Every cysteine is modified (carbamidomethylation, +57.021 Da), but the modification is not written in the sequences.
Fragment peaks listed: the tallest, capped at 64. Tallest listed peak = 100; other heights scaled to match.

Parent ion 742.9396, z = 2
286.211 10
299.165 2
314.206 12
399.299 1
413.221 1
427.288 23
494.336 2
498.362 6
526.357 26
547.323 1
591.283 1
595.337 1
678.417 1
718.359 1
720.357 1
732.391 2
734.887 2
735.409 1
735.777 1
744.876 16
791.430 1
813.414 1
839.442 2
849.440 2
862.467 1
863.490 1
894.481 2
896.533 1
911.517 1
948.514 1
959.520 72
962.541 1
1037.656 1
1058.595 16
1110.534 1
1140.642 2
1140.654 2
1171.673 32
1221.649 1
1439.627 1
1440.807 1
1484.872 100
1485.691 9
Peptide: K(+72.02)ILVPALMVTAEK
Match confidence: fairly high
Modifications: lactylation on K1; Calculated mass: 1483.8684 Da; Precursor mass error: -2.5 ppm; Matched intensity: 82%; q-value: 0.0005; Organism: Mus musculus; Precursor neutral mass: 1483.865 Da; Order not shown by the fragments: K1-I2, L7-K13
What each peak is:
a2	286.211
b2	314.206
a3	399.299
int. PALM	413.221
b3	427.288
a4	498.362
b4	526.357
y7	791.430
y8	862.467
y9	959.520
y10	1058.595
y11	1171.673
parent	1484.872

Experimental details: The sample was taken from Mus musculus. Protease for the digest: trypsin. Instrument of acquisition: timsTOF Pro. The software merged each recognised isotope cluster into one peak at charge 1.